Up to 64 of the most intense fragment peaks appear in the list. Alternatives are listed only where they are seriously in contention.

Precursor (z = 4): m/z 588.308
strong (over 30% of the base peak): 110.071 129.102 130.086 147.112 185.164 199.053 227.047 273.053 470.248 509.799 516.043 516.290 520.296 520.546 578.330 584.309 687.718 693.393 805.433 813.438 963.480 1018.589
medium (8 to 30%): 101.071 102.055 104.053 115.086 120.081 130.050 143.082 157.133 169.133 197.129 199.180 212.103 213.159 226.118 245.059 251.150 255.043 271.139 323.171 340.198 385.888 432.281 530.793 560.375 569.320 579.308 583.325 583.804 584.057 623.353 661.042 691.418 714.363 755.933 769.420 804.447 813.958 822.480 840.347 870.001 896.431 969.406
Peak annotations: 147.112: y(1) +K; 432.281: y(4) +TAL; 560.375: y(5) +K; 822.480: y(7) +FD; 1018.589: y(9) +PV; 509.799: y(9)^2; 340.198: y(9)^3; 578.330: y(10)^2 +H; 385.888: y(10)^3; 691.418: y(12)^2 +LL; 755.933: y(13)^2 +E; 813.438: y(14)^2 +D; 870.001: y(15)^2 +L; 661.042: y(17)^3 +NK; 693.393: y(18)^3 +P; 520.296: y(18)^4; 273.053: b(2) +C(pyrocam)E; 840.347: b(7); 969.406: b(8) +E; 129.102: y(1)-18; 130.086: y(1)-17; 804.447: y(7)-18; 805.433: y(7)-17; 569.320: y(10)-18^2; 255.043: b(2)-18; 245.059: a(2); 583.804: precursor-18^4; 584.057: precursor-17^4; 169.133: int(PV-28); 197.129: int(PV); 212.103: int(PN); 251.150: int(LH); 102.055: imm(E); 110.071: imm(H); 120.081: imm(F); 520.546: y(18)^4 M+1; 584.309: precursor-17^4 M+1
Top hit: C(pyrocam)EPNKLDELLHPVFDKTALK
ID confidence: likely

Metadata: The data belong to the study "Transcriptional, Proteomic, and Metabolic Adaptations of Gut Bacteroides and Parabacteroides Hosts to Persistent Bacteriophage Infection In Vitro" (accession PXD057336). Digestion of the proteins employed trypsin. Fragmentation was carried out by HCD, with Orbitrap Exploris 480 as the instrument.